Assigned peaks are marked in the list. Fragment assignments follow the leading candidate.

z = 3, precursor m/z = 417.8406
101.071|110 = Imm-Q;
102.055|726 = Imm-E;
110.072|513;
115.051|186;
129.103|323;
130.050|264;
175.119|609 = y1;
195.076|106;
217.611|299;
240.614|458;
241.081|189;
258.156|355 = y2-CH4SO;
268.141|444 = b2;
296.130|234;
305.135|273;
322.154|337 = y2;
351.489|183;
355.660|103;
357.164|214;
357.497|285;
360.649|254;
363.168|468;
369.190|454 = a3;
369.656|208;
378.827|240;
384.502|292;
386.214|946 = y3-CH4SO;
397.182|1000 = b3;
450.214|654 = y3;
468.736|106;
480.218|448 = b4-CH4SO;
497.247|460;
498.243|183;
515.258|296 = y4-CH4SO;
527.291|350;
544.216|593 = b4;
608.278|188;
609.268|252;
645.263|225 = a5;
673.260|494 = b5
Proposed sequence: [Gln->pyro-Glu]-QREM[Oxidation]EEQM[Oxidation]R
Conf.: 0.99
Modifications: cyclisation to pyroglutamate on the N-terminus, oxidation on M4 and oxidation on M8; Chemical formula: C47H78N16O20S2; Bond coverage: 7 of 8; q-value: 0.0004; Organism: Mus musculus

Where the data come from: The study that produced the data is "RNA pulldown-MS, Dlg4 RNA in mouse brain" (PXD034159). Organism: Mus musculus. Digestion of the proteins employed trypsin. The spectra were recorded on Q Exactive HF.